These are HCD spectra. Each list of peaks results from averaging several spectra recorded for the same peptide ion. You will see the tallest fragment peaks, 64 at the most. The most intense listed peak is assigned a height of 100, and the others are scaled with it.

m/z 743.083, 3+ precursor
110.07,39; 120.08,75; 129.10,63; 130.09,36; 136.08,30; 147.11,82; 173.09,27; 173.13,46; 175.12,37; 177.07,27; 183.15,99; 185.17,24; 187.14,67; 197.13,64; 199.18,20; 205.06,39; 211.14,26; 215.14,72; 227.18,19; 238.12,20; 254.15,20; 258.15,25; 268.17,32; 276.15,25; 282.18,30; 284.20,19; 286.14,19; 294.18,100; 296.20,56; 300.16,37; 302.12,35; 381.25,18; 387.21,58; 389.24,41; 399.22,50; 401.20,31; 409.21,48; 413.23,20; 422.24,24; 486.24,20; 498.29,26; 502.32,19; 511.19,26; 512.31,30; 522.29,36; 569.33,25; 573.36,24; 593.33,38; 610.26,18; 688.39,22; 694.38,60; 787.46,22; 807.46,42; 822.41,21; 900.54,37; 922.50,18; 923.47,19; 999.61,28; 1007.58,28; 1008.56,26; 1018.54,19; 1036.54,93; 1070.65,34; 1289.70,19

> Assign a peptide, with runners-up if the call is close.
ITVLVGHDSNIASLLTALDFK (prob. 99%)

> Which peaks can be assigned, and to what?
[(294.18, "y2"), (1036.54, "b10"), (147.11, "y1"), (120.08, "imm. F"), (215.14, "b2"), (187.14, "a2"), (197.13, "b2-H2O"), (129.10, "y1-H2O"), (694.38, "y6"), (296.20, "b3-H2O"), (409.21, "y3"), (807.46, "y7"), (110.07, "imm. H"), (593.33, "y5"), (300.16, "ALD internal"), (522.29, "y4"), (130.09, "y1-NH3"), (401.20, "TALD internal"), (1007.58, "y9"), (173.09, "TA internal"), (1008.56, "a10"), (199.18, "LL-CO internal"), (1018.54, "b10-H2O"), (227.18, "LL internal"), (1289.70, "b13-H2O"), (922.50, "b9")]

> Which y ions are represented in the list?
y1, y2, y3, y4, y5, y6, y7 and y9.

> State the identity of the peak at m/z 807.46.
You are looking at y7 at m/z 807.46, which corresponds to the last 7 residues (LTALDFK), charge 1+.

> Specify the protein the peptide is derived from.
Glucose-1-phosphatase (agp, P19926), residues 305 to 325.